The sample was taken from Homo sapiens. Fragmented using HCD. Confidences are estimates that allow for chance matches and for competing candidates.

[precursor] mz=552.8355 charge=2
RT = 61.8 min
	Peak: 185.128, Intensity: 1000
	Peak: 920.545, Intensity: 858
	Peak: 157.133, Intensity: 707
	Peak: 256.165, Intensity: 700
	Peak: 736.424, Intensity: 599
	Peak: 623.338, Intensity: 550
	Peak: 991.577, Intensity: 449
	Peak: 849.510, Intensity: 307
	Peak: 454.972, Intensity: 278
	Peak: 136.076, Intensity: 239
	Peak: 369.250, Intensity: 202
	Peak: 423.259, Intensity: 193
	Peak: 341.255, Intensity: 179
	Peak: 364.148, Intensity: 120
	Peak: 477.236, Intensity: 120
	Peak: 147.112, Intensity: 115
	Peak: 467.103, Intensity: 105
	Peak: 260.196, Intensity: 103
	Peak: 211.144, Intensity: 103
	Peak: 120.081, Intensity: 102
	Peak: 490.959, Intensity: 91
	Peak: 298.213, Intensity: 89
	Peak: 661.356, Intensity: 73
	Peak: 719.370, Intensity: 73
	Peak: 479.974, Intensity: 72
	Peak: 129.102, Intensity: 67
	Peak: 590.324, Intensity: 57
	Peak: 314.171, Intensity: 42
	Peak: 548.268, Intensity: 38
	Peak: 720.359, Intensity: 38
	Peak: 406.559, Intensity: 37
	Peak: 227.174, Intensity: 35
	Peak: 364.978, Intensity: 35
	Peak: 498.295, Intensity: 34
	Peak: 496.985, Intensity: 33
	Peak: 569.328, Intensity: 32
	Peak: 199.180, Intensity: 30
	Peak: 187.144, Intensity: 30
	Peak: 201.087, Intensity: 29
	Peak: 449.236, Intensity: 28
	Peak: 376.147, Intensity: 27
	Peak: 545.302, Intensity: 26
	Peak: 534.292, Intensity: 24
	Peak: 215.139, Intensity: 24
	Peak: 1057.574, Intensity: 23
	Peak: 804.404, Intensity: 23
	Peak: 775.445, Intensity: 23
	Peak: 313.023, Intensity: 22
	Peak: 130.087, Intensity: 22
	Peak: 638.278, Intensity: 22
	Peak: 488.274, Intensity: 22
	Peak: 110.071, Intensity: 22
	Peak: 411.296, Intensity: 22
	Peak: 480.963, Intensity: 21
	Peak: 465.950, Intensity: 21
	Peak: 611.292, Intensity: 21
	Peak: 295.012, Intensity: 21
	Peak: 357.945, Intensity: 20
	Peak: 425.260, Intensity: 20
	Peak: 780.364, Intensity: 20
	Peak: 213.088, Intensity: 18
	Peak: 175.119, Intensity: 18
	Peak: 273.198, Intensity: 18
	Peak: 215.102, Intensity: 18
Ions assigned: {"129.102": "y1-H2O", "130.087": "y1-NH3", "136.076": "Imm-Y", "147.112": "y1", "157.133": "a2", "185.128": "b2", "199.180": "int LI-CO", "201.087": "int AE", "227.174": "int LI", "256.165": "b3", "260.196": "y2", "298.213": "int ALI", "314.171": "int IAE", "341.255": "a4", "364.148": "int AEY", "369.250": "b4", "423.259": "y3", "425.260": "y7²⁺", "477.236": "int IAEY", "534.292": "y4-H2O", "623.338": "y5", "736.424": "y6", "849.510": "y7", "920.545": "y8", "991.577": "y9"}
Likeliest peptide: IAALIAEYLK
Estimated confidence: 0.99
Explained intensity: 80% | Bond coverage: 8 of 9 | Neutral mass: 1103.656 Da | Order not fixed by the main ion series: A6-E7